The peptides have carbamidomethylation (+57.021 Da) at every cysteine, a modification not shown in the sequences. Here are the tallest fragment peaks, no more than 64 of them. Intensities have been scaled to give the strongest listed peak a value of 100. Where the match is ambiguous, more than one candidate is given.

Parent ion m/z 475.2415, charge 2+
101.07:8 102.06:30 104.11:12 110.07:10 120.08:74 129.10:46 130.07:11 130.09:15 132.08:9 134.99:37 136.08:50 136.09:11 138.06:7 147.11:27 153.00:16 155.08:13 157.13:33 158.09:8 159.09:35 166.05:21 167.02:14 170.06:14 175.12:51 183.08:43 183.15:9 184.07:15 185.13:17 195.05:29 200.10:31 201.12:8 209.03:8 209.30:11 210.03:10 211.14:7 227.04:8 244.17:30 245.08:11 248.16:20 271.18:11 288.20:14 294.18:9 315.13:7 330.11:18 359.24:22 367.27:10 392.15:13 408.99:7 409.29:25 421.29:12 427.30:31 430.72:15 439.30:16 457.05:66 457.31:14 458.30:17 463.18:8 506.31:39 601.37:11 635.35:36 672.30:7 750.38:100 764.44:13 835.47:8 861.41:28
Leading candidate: AQDEFALR
Estimated probability: 0.99
PTMs: none
Formula: C41H64N12O14
Theoretical neutral mass: 948.4665 Da
Mass error: +2.1 ppm
Intensity explained: 39%
Bond coverage: 6 of 7
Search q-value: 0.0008
Measured neutral mass: 948.468 Da
Stretches of unproven order: A1-Q2
Fragment ions: imm(Q) (101.07), imm(E) (102.06), imm(F) (120.08), y1-NH3+ (158.09), y1+ (175.12), b2-NH3+ (183.08), b2+ (200.10), y2-NH3+ (271.18), y2+ (288.20), b3+ (315.13), y3+ (359.24), int DEF (392.15), y7-H2O++ (430.72), int DEFA (463.18), y4+ (506.31), y5+ (635.35), y6+ (750.38), y7-NH3+ (861.41)

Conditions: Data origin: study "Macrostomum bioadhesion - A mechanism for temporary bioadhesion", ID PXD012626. The sample comes from Macrostomum lignano. Recorded for this sample: strain: DV1. Peptides were produced with trypsin as the protease. Fragmentation was carried out by HCD, with Q Exactive as the instrument.